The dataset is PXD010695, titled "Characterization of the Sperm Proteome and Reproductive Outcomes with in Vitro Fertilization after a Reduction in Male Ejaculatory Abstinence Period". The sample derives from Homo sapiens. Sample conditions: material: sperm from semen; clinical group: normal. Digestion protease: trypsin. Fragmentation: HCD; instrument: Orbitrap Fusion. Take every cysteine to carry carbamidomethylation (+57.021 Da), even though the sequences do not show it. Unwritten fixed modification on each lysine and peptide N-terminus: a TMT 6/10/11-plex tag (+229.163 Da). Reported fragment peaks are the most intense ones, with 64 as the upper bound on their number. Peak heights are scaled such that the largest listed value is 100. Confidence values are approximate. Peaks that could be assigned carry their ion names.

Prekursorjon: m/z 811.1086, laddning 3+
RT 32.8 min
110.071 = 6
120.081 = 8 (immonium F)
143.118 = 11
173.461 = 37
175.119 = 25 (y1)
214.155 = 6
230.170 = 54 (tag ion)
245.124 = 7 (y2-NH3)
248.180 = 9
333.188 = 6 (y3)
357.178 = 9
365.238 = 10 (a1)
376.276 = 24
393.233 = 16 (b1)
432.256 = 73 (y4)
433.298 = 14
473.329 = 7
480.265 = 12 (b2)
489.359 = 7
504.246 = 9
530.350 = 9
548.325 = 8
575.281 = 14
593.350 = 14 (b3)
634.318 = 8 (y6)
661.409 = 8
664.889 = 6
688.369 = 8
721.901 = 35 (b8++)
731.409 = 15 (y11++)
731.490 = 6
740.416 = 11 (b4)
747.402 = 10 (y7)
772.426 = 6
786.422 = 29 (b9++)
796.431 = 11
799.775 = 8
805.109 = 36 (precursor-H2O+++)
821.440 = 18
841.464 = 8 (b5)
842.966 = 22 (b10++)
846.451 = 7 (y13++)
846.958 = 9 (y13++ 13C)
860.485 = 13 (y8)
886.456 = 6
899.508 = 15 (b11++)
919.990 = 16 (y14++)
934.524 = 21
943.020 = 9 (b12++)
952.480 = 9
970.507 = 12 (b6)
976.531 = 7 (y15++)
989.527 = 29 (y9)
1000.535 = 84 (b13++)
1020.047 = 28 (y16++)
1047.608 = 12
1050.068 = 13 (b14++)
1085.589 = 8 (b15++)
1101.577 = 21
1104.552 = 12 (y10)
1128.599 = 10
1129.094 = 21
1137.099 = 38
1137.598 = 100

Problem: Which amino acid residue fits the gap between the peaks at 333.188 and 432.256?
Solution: Observed 99.068, residue mass 99.068, matched to valine (V).

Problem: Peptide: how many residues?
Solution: Residue count: 17.

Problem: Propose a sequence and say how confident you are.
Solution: YSIFTEKDEILSDVASR
Confidence in the match: very high

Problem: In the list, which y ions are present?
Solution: y1, y3, y4, y6, y7, y8, y9, y10, y11, y13, y14, y15 and y16.

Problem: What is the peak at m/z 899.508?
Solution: The ion observed at m/z 899.508 is b11++. It represents the first 11 residues (YSIFTEKDEIL), charge 2+.

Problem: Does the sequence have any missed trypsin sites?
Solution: Missed after K7; count 1.

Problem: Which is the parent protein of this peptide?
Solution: Cysteine protease ATG4B (ATG4B, Q9Y4P1), residues 33 to 49.